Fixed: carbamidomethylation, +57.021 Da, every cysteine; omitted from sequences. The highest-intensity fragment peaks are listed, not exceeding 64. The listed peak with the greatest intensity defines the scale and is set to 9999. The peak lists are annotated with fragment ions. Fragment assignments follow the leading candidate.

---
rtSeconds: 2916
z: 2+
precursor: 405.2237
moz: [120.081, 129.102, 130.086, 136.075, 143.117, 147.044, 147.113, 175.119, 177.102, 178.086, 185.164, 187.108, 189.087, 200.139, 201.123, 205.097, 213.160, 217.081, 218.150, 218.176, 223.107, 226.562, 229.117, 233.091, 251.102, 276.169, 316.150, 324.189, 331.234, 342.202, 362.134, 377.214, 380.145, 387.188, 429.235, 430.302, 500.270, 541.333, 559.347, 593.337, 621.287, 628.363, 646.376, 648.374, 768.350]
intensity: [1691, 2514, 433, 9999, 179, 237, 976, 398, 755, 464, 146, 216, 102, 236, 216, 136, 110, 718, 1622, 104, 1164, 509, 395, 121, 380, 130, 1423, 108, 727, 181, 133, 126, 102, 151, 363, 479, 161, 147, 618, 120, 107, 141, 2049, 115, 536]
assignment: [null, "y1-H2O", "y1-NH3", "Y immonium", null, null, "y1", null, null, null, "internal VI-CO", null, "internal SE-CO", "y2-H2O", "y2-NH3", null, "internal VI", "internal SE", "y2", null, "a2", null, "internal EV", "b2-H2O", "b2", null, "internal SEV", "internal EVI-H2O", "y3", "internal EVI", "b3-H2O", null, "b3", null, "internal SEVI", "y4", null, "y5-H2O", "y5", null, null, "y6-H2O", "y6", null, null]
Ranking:
#1 YSEVIAK (0.80)
#2 YSEIVAK (0.15)
The fragments do not clearly separate these candidates.
Observed mass: 808.433 Da

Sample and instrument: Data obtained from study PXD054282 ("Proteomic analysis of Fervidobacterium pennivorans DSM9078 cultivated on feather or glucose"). The sample material stems from Fervidobacterium pennivorans DSM 9078. Conditions of this sample: strain: DSM 9078; genome: CP003260. Digestion enzyme: trypsin. Mass spectrometer used: Orbitrap Exploris 480.